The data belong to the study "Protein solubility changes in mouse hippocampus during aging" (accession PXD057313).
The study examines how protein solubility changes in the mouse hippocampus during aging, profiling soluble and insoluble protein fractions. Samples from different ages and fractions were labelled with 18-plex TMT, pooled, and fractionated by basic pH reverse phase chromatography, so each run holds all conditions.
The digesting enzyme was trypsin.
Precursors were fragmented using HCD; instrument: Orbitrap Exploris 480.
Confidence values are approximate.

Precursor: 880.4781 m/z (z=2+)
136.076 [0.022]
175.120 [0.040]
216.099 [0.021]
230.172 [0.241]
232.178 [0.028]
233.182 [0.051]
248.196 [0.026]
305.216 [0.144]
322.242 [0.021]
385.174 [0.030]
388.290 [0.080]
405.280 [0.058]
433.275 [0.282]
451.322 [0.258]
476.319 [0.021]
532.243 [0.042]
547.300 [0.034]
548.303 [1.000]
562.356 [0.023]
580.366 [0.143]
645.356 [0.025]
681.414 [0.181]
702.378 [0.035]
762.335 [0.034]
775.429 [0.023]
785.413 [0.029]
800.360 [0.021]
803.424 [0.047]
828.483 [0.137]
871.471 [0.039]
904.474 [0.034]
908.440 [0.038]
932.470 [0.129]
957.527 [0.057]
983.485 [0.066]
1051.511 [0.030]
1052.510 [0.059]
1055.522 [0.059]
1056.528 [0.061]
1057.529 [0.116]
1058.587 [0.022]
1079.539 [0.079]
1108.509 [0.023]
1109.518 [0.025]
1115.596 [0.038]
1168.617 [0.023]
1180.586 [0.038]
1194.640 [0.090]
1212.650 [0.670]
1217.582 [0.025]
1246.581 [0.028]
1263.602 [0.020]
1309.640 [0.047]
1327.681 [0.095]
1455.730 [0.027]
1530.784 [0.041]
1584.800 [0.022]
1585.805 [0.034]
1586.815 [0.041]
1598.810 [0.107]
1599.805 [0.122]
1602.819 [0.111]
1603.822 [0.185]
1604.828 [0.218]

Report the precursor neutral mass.
1758.942 Da; that is (m/z − 1.00728) times 2.

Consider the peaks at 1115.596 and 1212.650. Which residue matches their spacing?
The separation is 97.054, consistent with proline (P) at residue mass 97.053.

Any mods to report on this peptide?
Yes, namely a TMTpro tag on the N-terminus and a TMTpro tag on K10.

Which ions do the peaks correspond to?
y1 +K[+304.2071] (451.322); y2 +E (580.366); y3 +T (681.414); y4 +F (828.483); y5 +E (957.527); y7 +GT (1115.596); y8 +P (1212.650); y9 +D (1327.681); b1 +[+304.2071]-Q (433.275); b2 +D (548.303); b3 +P (645.356); b4 +G (702.378); b5 +T (803.424); b6 +E (932.470); b7 +F (1079.539); b8 +T (1180.586); b9 +E (1309.640); y2-18 (562.356); y8-18 (1194.640); b5-18 (785.413); a1 (405.280); a5 (775.429); a6 (904.474); prec-18^2 (871.471); internal-PGTE (385.174); internal-PGTEF (532.243); cleaved tag (305.216)

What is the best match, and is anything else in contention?
[+304.2071]-QDPGTEFTEK[+304.2071] (99%)

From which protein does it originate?
Cytochrome P450 2S1 (Cyp2s1, Q9DBX6), residues 282 to 291.

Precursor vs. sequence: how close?
Since the calculated m/z is 880.4715, the error works out to +7.5 ppm.

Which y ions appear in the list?
y1, y2, y3, y4, y5, y7, y8 and y9.